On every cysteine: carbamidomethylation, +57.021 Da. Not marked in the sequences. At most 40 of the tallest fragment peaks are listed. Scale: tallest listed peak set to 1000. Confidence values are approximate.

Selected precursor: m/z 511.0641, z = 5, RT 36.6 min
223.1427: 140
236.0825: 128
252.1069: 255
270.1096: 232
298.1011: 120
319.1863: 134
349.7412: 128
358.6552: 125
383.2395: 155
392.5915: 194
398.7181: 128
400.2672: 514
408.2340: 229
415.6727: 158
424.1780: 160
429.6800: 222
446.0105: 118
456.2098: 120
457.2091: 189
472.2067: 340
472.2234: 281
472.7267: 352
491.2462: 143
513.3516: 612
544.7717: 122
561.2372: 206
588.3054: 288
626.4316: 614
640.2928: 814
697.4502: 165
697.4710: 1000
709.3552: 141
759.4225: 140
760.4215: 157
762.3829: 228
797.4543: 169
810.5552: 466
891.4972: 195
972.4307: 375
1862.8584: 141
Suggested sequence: ATDPSPAMPGEGEHHNLLALIKPR
Conf.: probable
Also possible: n/a
Modifications: none; Formula: C111H179N33O34S; Calculated monoisotopic mass: 2550.3013 Da; Error: -6.7 ppm; Backbone bonds with an ion: 7 of 23; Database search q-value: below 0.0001; Source protein: Small-conductance mechanosensitive channel (mcsS, A0A0H3CDV2); Residues: 290-313; Taxon: Caulobacter vibrioides; Neutral mass: 2550.284 Da
Peak assignments: int(HN) = 252.11, b3-H2O = 270.11, y3-NH3 = 383.24, y3 = 400.27, b5 = 472.21, y4 = 513.35, y5 = 626.43, b7 = 640.29, y6 = 697.47, y7 = 810.56

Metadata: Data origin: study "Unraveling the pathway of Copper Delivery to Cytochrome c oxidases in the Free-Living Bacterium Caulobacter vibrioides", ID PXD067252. Sample source (organism): Caulobacter vibrioides NA1000. Experimental condition: strain: NA1000; material: whole cells. Proteolysis: trypsin. Source instrument: timsTOF Pro.